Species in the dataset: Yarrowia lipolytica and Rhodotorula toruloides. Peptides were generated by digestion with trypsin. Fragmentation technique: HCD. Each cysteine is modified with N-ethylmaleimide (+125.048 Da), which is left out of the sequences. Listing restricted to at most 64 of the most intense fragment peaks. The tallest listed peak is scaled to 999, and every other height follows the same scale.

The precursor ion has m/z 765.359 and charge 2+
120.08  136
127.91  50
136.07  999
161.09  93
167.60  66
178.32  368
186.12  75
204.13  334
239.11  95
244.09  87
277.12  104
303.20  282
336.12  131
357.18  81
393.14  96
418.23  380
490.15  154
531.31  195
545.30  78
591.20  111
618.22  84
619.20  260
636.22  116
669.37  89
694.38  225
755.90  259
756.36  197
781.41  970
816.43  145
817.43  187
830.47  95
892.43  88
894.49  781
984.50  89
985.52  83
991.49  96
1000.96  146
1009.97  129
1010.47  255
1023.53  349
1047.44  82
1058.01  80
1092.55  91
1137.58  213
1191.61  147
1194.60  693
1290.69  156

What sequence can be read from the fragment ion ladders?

The precursor's neutral mass is 1528.703 Da, given m/z 765.359 and charge 2+.

Series: y; read from: C-terminus; start: water plus a proton (19.018):
y2 204.13: +185.11 = a gap that could be G + K
y3 303.20: +99.07 = V
y4 418.23: +115.03 = D
y5 531.31: +113.08 = L/I
y6 694.38: +163.07 = Y
y7 781.41: +87.03 = S
y8 894.49: +113.08 = L/I
y9 1023.53: +129.04 = E
y10 1137.58: +114.05 = N
y11 1194.60: +57.02 = G
Interval from the last y ion to the full peptide (MH+): 335.11 = a gap, left open

Start at 1.007 (a proton) and follow the b series from the N-terminus:
b? 336.12: +335.11 = a gap, left open
b? 393.14: +57.02 = G
b? 636.22: +243.08 = a gap that could be D + Q, or E + N

Sequence with mass gaps: [gap 335.11]GNELSYLDV[gap 185.11]. I and L are not distinguished.

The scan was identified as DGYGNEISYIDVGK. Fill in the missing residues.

335.11 Da is DGY, whose residues add up to 335.112.
185.11 Da is GK, whose residues add up to 185.116.
Peptide mass: 1528.705 Da (calculated).

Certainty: 99%
Annotation: 204.13 -> y2 +GK; 303.20 -> y3 +V; 418.23 -> y4 +D; 531.31 -> y5 +I; 694.38 -> y6 +Y; 781.41 -> y7 +S; 894.49 -> y8 +I; 1023.53 -> y9 +E; 1137.58 -> y10 +N; 1194.60 -> y11 +G; 336.12 -> b3 +DGY; 393.14 -> b4 +G; 636.22 -> b6 +NE; 186.12 -> y2-H2O; 490.15 -> b5-NH3; 618.22 -> b6-H2O; 619.20 -> b6-NH3; 756.36 -> prec-H2O^2+; 244.09 -> int NE; 357.18 -> int NEI; 136.07 -> imm Y